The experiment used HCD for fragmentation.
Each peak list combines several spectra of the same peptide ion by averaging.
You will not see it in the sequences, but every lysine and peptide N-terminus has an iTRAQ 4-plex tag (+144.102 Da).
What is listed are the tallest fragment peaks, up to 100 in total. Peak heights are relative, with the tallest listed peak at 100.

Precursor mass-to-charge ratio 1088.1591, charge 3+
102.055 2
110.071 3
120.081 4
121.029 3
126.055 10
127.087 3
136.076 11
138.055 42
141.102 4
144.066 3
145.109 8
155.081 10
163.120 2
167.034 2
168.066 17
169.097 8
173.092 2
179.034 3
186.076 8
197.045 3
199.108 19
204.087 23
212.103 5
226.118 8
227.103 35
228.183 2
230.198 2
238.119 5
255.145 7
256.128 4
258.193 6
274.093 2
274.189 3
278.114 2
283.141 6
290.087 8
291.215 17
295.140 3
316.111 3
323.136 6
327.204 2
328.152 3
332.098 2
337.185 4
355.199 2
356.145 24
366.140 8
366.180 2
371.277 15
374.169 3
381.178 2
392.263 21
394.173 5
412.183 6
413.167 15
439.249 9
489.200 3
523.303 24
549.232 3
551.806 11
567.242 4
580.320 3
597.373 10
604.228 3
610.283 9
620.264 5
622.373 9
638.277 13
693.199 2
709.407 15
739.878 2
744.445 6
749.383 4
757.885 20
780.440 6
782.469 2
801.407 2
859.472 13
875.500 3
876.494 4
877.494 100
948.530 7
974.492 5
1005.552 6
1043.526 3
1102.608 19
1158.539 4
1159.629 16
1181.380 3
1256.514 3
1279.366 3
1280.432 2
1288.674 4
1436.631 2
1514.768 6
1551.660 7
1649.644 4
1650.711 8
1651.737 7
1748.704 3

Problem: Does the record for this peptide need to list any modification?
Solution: Yes. The peptide carries the following: phosphorylation on S8.

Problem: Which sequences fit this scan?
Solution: {"LLPEFDDS[+79.9663]DYDDVPEEGPGAPASVMTK": "99%"}

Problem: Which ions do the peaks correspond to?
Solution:
102.055,E immonium
120.081,F immonium
127.087,int. GP-28
136.076,Y immonium
141.102,int. AP-28
145.109,intact tag
155.081,int. GP
169.097,int. AP
199.108,int. PE-28
212.103,int. GPG
226.118,int. PGA
227.103,int. PE
230.198,a1
238.119,int. PAS-18
256.128,int. PAS
258.193,b1
274.189,y1-17
283.141,int. GPGA
291.215,y1
316.111,int. EEG
355.199,int. PASV
356.145,int. PEE
371.277,b2
374.169,int. PEF
392.263,y2
413.167,int. PEEG
439.249,y7^2
489.200,int. PEFD
523.303,y3
551.806,y10^2
567.242,int. PEEGPG
580.320,y11^2
597.373,b4
604.228,int. PEFDD
622.373,y4
709.407,y5
744.445,b5
757.885,y14^2
780.440,y6
859.472,b6
877.494,y7
948.530,y8
974.492,b7
1005.552,y9
1043.526,b8-98
1102.608,y10
1158.539,b9-98
1159.629,y11
1256.514,b9
1288.674,y12
1436.631,b11-98
1514.768,y14
1551.660,b12-98
1649.644,b12
1650.711,b13-98
1651.737,b13-98+i
1748.704,b13

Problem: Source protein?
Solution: Arf-GAP with Rho-GAP domain, ANK repeat and PH domain-containing protein 1 (Arap1, Q4LDD4), residues 225 to 251.